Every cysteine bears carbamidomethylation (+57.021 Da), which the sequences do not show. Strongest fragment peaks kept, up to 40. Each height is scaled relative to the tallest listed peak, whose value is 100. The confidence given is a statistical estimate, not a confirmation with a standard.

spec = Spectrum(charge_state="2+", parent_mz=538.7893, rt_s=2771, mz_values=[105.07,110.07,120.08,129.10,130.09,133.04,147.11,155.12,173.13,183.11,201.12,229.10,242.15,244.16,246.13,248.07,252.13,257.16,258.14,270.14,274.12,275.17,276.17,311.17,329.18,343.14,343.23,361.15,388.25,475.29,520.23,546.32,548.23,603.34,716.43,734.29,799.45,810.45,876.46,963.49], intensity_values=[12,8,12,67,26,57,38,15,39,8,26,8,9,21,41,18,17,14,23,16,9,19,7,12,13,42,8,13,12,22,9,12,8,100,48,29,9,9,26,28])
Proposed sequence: LSCLGASLQK, very strong
Elemental formula: C45H81N13O15S | Share of listed intensity explained: 79% | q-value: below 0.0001 | From protein: Mucin-5B (MUC5B, Q9HC84) | Position in protein: 781-790 | Precursor neutral mass: 1075.564 Da | Order taken from the database: none
Peak assignments:
- 129.10: y1-H2O
- 130.09: y1-NH3
- 133.04: Imm-C(cam)
- 147.11: y1
- 173.13: a2
- 183.11: b2-H2O
- 201.12: b2
- 242.15: internal LQ
- 246.13: internal CL-CO
- 248.07: internal SC
- 257.16: y2-H2O
- 258.14: y2-NH3
- 274.12: internal CL
- 275.17: y2
- 311.17: internal SLQ-H2O
- 329.18: internal SLQ
- 343.14: b3-H2O
- 361.15: b3
- 388.25: y3
- 475.29: y4
- 546.32: y5
- 603.34: y6
- 716.43: y7
- 876.46: y8
- 963.49: y9

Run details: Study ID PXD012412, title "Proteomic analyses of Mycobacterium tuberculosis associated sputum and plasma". Organisms in this study: Mycobacterium tuberculosis and Homo sapiens. The sample: extract: FASP tryptic digest. The proteins were cleaved with trypsin. The peptide ions were fragmented by HCD; the mass spectrometer was Q Exactive.